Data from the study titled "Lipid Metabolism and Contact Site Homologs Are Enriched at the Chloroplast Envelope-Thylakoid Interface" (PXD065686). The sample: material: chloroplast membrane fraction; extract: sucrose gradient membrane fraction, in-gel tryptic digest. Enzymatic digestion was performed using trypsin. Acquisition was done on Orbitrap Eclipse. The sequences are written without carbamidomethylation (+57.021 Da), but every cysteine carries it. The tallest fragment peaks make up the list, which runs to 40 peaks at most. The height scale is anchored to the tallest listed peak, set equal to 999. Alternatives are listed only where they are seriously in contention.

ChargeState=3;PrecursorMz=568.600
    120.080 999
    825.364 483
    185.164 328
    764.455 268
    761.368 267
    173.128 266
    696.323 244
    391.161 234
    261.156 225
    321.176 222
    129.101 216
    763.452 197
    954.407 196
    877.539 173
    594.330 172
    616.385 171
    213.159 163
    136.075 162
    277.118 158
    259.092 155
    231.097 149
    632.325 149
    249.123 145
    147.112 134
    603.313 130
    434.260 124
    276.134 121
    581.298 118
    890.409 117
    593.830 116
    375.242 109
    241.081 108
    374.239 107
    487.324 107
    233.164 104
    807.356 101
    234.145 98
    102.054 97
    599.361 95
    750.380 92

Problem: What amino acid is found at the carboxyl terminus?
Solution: Lysine (K).

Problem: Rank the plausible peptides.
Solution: VLFENFEEDM[+15.9949]LSSK (99%)

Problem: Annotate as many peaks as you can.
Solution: 102.054 [immonium E] | 120.080 [immonium F] | 129.101 [y(1)-H2O+] | 147.112 [y(1)+] | 185.164 [a(2)+] | 213.159 [b(2)+] | 231.097 [EE-CO internal] | 234.145 [y(2)+] | 241.081 [EE-H2O internal] | 249.123 [FE-CO internal] | 259.092 [EE internal] | 277.118 [FE internal] | 321.176 [y(3)+] | 391.161 [FEN internal] | 434.260 [y(4)+] | 581.298 [y(5)+] | 603.313 [b(5)+] | 632.325 [y(6)-CH4SO+] | 696.323 [y(6)+] | 750.380 [b(6)+] | 761.368 [y(7)-CH4SO+] | 807.356 [y(7)-H2O+] | 825.364 [y(7)+] | 890.409 [y(8)-CH4SO+] | 954.407 [y(8)+]

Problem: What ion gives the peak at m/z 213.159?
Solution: m/z: 213.159 | Ion: b(2)+ | Description: the first 2 residues (VL), charge 1+

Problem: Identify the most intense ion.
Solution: That peak, m/z 120.080, is immonium F: the immonium ion of phenylalanine.